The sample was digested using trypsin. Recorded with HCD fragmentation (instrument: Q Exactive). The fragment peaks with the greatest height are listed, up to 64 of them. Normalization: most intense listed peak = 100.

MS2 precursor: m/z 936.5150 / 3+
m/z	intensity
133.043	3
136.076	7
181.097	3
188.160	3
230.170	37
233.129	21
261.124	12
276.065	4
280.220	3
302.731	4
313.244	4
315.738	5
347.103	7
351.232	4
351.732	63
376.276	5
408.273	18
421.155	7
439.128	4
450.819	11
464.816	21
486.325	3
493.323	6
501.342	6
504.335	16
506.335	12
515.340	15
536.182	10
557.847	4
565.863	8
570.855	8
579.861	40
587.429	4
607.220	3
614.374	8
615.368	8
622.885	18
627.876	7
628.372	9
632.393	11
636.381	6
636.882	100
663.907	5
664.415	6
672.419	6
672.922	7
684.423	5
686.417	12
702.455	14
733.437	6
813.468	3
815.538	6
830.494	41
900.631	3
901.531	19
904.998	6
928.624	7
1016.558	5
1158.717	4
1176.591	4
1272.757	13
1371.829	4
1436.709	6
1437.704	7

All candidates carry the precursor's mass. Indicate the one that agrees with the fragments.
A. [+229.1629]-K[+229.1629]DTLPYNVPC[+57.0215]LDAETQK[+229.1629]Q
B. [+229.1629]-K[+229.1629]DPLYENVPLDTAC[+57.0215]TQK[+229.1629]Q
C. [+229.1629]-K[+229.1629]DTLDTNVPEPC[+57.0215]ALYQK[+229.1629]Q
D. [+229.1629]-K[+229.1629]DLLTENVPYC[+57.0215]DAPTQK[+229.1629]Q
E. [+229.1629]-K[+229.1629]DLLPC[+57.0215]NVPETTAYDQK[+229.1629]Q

Answer: D

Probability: 0.99
Ions assigned:
  133.043 imm C(cam)
  136.076 imm Y
  230.170 tag ion
  233.129 internal PY-CO
  261.124 internal PY
  276.065 internal C[+57.0215]D
  347.103 internal C[+57.0215]DA
  351.732 b2^2+
  408.273 b3^2+
  421.155 internal PYC[+57.0215]
  439.128 internal YC[+57.0215]D
  464.816 b4^2+
  486.325 y2-H2O
  504.335 y2
  506.335 b5-H2O^2+
  515.340 b5^2+
  536.182 internal PYC[+57.0215]D
  570.855 b6-H2O^2+
  579.861 b6^2+
  587.429 b1
  607.220 internal PYC[+57.0215]DA
  615.368 y3-NH3
  627.876 b7-H2O^2+
  628.372 b7-NH3^2+
  632.393 y3
  636.882 b7^2+
  684.423 internal PTQK[+229.1629]
  686.417 b8^2+
  702.455 b2
  733.437 y4
  813.468 y5-NH3
  815.538 b3
  830.494 y5
  900.631 a4
  901.531 y6
  928.624 b4
  1016.558 y7
  1158.717 b6
  1176.591 y8
  1272.757 b7
  1371.829 b8
  1436.709 y10
  1437.704 y10 iso1